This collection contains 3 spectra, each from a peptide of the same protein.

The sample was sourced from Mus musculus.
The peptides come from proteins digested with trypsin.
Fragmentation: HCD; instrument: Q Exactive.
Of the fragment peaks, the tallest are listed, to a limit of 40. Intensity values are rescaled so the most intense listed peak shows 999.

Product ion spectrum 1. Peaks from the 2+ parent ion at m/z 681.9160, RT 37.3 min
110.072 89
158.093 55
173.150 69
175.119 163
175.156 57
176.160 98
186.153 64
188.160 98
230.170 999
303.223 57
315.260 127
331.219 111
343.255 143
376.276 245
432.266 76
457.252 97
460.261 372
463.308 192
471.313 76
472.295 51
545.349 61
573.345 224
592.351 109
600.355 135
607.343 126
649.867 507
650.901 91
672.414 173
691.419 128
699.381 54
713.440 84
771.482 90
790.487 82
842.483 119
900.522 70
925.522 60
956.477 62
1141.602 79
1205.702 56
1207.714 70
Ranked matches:
1) (+229.16)-TEIVVESK(+229.16), high
Fragment assignments: 376.276 is y1; 463.308 is y2; 592.351 is y3; 691.419 is y4; 790.487 is y5; 331.219 is b1; 460.261 is b2; 573.345 is b3; 672.414 is b4; 771.482 is b5; 900.522 is b6; 303.223 is a1; 432.266 is a2; 545.349 is a3; 230.170 is whole tag

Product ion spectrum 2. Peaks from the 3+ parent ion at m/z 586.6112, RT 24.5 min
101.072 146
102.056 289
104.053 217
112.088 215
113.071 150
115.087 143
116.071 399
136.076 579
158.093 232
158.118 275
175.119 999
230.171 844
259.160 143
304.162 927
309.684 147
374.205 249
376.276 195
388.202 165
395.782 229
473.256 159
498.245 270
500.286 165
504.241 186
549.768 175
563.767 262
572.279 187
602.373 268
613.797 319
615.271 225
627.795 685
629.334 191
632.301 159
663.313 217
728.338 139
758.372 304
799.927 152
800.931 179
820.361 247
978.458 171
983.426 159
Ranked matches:
1) (+229.16)-MREEYGMQAEER, high
Fragment assignments: 175.119 is y1; 304.162 is y2; 504.241 is y4; 632.301 is y5; 820.361 is y7; 983.426 is y8; 259.160 is b2^2+; 388.202 is b4^2+; 498.245 is b6^2+; 563.767 is b7^2+; 627.795 is b8^2+; 663.313 is b9^2+; 158.093 is y1-NH3; 615.271 is y5-NH3; 500.286 is b2-NH3; 629.334 is b3-NH3; 758.372 is b4-NH3; 978.458 is b6-NH3; 101.072 is immonium Q; 102.056 is immonium E; 104.053 is immonium M; 112.088 is immonium R-NH3; 136.076 is immonium Y; 230.171 is whole tag

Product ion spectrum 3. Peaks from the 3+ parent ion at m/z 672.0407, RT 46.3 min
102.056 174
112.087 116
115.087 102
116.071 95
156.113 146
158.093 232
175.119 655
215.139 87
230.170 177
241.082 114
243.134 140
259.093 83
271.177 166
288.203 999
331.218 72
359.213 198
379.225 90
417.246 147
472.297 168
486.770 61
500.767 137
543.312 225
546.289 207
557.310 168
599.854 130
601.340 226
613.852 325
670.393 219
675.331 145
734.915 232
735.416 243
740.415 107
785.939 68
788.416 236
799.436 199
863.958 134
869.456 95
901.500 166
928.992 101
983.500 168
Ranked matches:
1) (+229.16)-ELERENLLLEEELR, high
Fragment assignments: 175.119 is y1; 288.203 is y2; 417.246 is y3; 546.289 is y4; 675.331 is y5; 788.416 is y6; 901.500 is y7; 359.213 is b1; 472.297 is b2; 601.340 is b3; 379.225 is b4^2+; 500.767 is b6^2+; 557.310 is b7^2+; 613.852 is b8^2+; 670.393 is b9^2+; 734.915 is b10^2+; 799.436 is b11^2+; 863.958 is b12^2+; 158.093 is y1-NH3; 271.177 is y2-NH3; 740.415 is b4-NH3; 869.456 is b5-NH3; 983.500 is b6-NH3; 331.218 is a1; 215.139 is int. LE-CO; 241.082 is int. EE-H2O; 243.134 is int. LE; 259.093 is int. EE; 102.056 is immonium E; 112.087 is immonium R-NH3; 230.170 is whole tag; 735.416 is b10^2+ isotope

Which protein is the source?
Synemin (Synm, Q70IV5).